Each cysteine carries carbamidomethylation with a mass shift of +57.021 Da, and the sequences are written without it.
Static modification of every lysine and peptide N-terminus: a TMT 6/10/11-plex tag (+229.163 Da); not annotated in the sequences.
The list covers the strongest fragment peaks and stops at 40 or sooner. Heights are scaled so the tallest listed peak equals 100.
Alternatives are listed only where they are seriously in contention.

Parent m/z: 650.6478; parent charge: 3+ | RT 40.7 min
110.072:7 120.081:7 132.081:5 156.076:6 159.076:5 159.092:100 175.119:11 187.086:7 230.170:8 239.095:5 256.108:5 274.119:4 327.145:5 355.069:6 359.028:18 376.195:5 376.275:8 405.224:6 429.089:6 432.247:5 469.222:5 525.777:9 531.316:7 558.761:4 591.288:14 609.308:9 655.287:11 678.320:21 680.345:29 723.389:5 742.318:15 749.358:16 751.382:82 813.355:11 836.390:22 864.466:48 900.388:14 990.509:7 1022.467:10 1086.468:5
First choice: YSEAAIWSASGEFM(ox)R
Confidence in the match: near certain, 99%
Mods: oxidation on M14
Calculated mass: 1948.9192 Da
Intensity explained: 81%
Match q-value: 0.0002
Residues whose order the peaks leave open: Y1-E3, G11-E12, F13-M14
Peak identities:
110.072 7 none
120.081 7 immonium F
132.081 5 none
156.076 6 none
159.076 5 internal-SA
159.092 100 immonium W
175.119 11 y1
187.086 7 none
230.170 8 tag ion
239.095 5 none
256.108 5 internal-WS-H2O
274.119 4 internal-WS
327.145 5 none
355.069 6 none
359.028 18 none
376.195 5 none
376.275 8 none
405.224 6 y3-CH4SO
429.089 6 none
432.247 5 none
469.222 5 y3
525.777 9 none
531.316 7 none
558.761 4 none
591.288 14 y5-CH4SO
609.308 9 b3
655.287 11 y5
678.320 21 y6-CH4SO
680.345 29 b4
723.389 5 a5
742.318 15 y6
749.358 16 y7-CH4SO
751.382 82 b5
813.355 11 y7
836.390 22 y8-CH4SO
864.466 48 b6
900.388 14 y8
990.509 7 none
1022.467 10 y9-CH4SO
1086.468 5 y9

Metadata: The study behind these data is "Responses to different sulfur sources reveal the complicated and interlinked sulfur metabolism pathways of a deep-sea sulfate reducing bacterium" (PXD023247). The sample comes from Oceanidesulfovibrio marinus. Sample details: run type: fraction series; strain: CS1; material: cells. The protein sample was treated with trypsin for digestion. Spectra were acquired by HCD fragmentation; the instrument was Q Exactive Plus.